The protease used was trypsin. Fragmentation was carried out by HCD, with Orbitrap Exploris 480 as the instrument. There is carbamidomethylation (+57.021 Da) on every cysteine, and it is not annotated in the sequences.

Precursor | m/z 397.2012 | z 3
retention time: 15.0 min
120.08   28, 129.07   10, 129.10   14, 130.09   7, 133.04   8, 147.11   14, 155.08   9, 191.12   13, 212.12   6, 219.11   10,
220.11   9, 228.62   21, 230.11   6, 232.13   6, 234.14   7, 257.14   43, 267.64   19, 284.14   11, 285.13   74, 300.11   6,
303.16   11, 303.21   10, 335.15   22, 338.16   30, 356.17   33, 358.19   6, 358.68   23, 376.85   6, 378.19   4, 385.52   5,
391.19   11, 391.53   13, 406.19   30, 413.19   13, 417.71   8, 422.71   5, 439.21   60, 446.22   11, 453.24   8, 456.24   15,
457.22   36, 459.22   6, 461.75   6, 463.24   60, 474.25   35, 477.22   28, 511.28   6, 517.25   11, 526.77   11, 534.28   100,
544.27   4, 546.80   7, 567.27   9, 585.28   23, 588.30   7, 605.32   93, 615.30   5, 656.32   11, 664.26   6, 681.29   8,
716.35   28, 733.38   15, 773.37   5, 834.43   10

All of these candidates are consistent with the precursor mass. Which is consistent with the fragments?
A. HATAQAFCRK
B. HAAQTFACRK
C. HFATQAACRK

The answer is C, HFATQAACRK.

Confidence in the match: 99%
Peaks accounted for: {"534.28": "y4", "605.32": "y5", "285.13": "b2", "439.21": "b4-H2O", "463.24": "y3", "257.14": "a2", "457.22": "b4", "356.17": "b3", "338.16": "b3-H2O", "120.08": "immonium F", "716.35": "y6-NH3", "358.68": "y6-NH3^2", "585.28": "b5", "267.64": "y4^2", "733.38": "y6", "129.10": "y1-H2O", "147.11": "y1", "191.12": "int FA-CO", "391.53": "parent-NH3^3", "517.25": "y4-NH3", "656.32": "b6", "303.16": "y5^2", "446.22": "y3-NH3", "284.14": "b5-H2O^2", "526.77": "y9^2", "219.11": "int FA", "303.21": "y2", "834.43": "y7", "220.11": "b4-H2O^2", "567.27": "b5-H2O", "133.04": "immonium C(cam)", "417.71": "y7^2", "453.24": "y8^2", "130.09": "y1-NH3", "588.30": "y5-NH3", "232.13": "y3^2", "230.11": "int TQ", "459.22": "int AACR"}